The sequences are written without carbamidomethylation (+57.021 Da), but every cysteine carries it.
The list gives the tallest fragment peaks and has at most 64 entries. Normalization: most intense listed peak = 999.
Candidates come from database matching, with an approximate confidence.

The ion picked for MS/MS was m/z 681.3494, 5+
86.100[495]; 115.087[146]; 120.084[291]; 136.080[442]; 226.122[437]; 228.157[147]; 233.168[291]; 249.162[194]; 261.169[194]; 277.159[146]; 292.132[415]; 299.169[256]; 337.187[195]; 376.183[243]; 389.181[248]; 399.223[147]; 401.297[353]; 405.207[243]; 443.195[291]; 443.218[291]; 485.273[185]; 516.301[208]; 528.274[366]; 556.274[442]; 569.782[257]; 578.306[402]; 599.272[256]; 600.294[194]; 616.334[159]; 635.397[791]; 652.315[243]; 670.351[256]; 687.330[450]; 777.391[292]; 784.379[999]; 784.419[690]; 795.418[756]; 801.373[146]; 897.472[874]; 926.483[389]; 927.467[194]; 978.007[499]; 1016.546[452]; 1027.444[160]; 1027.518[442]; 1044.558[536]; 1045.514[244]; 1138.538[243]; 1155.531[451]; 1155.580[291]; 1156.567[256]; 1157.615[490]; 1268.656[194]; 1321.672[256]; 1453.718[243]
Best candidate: GRDNIIDLFLYQPQYLNAIQTMCPHILR
Estimated probability: 99%
PTMs: only the fixed ones | Share of listed intensity explained: 50% | Backbone bonds with an ion: 15 of 27 | From protein: Eukaryotic translation initiation factor 3 subunit E (EIF3E, P60228) | Location: 228-255 | Organism: Homo sapiens | Neutral mass: 3401.711 Da | Stretches of unproven order: G1-N4, I6-D7, Y11-Q12, P13-L16, P24-R28
Fragment assignments:
299.169  LNA internal
376.183  DLF internal
389.181  YQP internal
443.195  b4
556.274  b5
569.782  y9-17(2+)
635.397  y5
670.351  y11(2+)
784.379  b7
795.418  y6
897.472  b8
926.483  y7
978.007  y16(2+)
1016.546  a9
1027.518  y8
1044.558  b9
1138.538  y9-17
1155.580  y9
1157.615  b10
1268.656  y10
1321.672  y11-18
1453.718  y12

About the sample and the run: Species sampled: Homo sapiens. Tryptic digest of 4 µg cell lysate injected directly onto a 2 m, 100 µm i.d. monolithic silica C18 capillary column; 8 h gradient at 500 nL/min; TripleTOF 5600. Sample details: strain: 201B7 induced pluripotent stem cell line (passage 32); material: cell lysate tryptic digest. Digestion protease: trypsin. The experiment used TripleTOF 5600 as its mass spectrometer.